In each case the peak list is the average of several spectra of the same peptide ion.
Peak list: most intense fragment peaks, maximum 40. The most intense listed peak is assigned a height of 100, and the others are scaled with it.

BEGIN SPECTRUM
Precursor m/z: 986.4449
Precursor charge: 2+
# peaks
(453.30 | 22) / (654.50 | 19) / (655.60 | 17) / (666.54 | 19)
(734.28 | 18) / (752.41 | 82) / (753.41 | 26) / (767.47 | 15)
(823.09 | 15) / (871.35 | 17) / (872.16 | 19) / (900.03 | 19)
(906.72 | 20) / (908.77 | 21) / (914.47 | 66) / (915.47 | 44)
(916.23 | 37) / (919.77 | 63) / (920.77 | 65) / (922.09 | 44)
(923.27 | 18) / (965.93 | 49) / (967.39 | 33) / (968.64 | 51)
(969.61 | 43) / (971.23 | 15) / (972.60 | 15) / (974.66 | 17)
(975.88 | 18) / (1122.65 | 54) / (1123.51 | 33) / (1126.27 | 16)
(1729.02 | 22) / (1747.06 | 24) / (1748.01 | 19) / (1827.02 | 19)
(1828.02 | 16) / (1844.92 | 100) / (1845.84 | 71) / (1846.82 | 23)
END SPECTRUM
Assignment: (+28.03)-VPEAQITNSAT(+79.97)PTTT(+79.97)PR
Certainty: uncertain
Could also be: (+28.03)-VPEAQITNSAT(+79.97)PTT(+79.97)TPR, outside chance; (+28.03)-VPEAQITNSAT(+79.97)PT(+79.97)TTPR, outside chance
The doubt is over which residue is modified.
Annotated peaks, taking the likeliest candidate:
453.30,y3
654.50,y6-H3PO4
666.54,b6
734.28,y6-H2O
752.41,y6
753.41,y6 13C
767.47,b7
906.72,y8-H3PO4
968.64,b9
1122.65,b11-H3PO4
1123.51,b11-H3PO4 13C
1747.06,y16-H3PO4
1827.02,y16-H2O
1828.02,y16-H2O 13C
1844.92,y16
1845.84,y16 13C

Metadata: This sample is of Arabidopsis thaliana origin. The spectra were recorded with CID fragmentation. Fragments were measured at unit resolution, so match them within 0.5 m/z.